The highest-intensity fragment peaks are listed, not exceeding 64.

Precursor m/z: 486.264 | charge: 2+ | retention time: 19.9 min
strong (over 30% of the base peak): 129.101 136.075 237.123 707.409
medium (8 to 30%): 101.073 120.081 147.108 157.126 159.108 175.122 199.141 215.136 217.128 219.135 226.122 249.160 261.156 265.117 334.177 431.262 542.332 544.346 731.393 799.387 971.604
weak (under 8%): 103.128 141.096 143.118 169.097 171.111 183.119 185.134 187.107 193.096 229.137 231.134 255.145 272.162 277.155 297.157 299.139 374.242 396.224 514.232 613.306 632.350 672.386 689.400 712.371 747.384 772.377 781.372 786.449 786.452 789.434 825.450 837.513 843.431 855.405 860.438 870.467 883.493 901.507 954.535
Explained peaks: 129.101 y1-H2O; 136.075 imm. Y; 237.123 a2; 261.156 y2; 265.117 b2; 334.177 int. YIG; 374.242 y3; 431.262 y4; 544.346 y5; 707.409 y6; 870.467 y7
First choice: TYYIGLNK (firm, 99%)
Modifications: none
Theoretical neutral mass: 970.5124 Da
Explained intensity: 46%
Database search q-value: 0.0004
Residues whose order the peaks leave open: N7-K8

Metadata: Protein digestion was performed with trypsin.